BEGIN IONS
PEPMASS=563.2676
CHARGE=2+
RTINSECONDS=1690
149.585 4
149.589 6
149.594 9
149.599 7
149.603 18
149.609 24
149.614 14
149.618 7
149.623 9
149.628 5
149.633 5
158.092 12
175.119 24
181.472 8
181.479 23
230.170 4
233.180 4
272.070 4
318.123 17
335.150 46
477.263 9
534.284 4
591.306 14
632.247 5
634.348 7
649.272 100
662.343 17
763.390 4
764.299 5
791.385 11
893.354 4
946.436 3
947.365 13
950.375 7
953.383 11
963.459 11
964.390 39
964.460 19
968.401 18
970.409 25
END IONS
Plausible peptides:
* (tmtpro)-GDGGAEC(cam)R | 99%
Chemical formula: C37[13C]7H73N13[15N]2O17S | Calculated monoisotopic mass: 1124.5205 Da | Precursor mass error: +0.1 ppm | Explained intensity: 48% | Cleavages seen: 7 of 7 | Observed mass: 1124.521 Da
Assignments: y_1-NH3 (158.092); y_1 (175.119); y_2-NH3 (318.123); y_2 (335.150); b_2 (477.263); b_3 (534.284); b_4 (591.306); y_6-NH3 (632.247); a_5 (634.348); y_6 (649.272); b_5 (662.343); a_6 (763.390); y_7 (764.299); b_6 (791.385)

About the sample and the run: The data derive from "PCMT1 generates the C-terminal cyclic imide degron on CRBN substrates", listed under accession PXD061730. Species in the dataset: Homo sapiens and Mus musculus. Sample details: run type: fraction series; material: hippocampus; tmt channels: wild type and Crbn knockout mice (4 each); fraction: 14. Digestion enzyme: trypsin. Peptides were fragmented with HCD and the spectra were recorded on Orbitrap Eclipse.